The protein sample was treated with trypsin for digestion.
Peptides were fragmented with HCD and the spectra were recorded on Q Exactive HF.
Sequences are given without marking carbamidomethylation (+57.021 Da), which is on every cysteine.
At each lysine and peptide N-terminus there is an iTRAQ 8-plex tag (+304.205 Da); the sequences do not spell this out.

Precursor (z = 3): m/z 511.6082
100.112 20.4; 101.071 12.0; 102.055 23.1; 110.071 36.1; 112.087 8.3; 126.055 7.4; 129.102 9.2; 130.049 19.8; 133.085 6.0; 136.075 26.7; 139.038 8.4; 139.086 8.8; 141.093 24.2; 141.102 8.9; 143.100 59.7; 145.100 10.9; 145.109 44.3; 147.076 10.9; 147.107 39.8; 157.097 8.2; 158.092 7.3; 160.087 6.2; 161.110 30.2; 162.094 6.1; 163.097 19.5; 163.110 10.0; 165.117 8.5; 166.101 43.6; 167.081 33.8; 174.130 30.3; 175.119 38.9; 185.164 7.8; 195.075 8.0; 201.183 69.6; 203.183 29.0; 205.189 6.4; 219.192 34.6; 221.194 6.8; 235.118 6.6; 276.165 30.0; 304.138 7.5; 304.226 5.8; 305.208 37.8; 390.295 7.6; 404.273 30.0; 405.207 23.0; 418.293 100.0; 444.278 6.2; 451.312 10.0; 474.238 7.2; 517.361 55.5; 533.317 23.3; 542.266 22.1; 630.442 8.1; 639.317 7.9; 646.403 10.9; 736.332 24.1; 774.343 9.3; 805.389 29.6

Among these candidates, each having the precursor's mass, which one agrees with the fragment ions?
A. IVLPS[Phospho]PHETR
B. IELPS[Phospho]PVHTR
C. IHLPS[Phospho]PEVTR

A
Ion types: b and y; matched: 8 for A, 3 for B and 3 for C.

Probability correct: 0.99
Explained peaks:
* 175.119 = y1
* 276.165 = y2
* 405.207 = y3
* 542.266 = y4
* 639.317 = y5
* 418.293 = b1
* 517.361 = b2
* 630.442 = b3
* 158.092 = y1-NH3
* 805.389 = y7-H3PO4
* 390.295 = a1
* 102.055 = immonium E
* 110.071 = immonium H
* 112.087 = immonium R-NH3